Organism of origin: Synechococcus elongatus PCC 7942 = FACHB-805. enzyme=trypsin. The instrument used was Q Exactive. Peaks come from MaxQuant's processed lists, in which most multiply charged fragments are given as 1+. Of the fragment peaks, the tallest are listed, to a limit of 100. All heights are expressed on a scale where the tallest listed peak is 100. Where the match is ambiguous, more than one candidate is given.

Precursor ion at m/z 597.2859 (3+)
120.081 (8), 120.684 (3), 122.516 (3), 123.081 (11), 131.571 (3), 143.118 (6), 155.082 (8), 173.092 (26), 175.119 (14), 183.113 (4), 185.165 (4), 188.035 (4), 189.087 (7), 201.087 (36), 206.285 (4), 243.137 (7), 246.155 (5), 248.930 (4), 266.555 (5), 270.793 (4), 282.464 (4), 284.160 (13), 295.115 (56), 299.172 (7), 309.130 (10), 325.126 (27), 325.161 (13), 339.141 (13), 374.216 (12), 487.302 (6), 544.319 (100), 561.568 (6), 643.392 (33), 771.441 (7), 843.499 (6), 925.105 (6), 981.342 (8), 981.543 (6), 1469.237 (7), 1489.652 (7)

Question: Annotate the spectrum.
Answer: y1 +R 175.119, y2 +A 246.155, y3 +Q 374.216, y4 +L 487.302, y5 +G 544.319, y6 +V 643.392, y7 +Q 771.441, b2 +AE 201.087, a2 173.092, internal-AQV 299.172

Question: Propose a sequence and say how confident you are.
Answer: AEIEGEM[Oxidation]GDAQVGLQAR
Est. probability: 0.99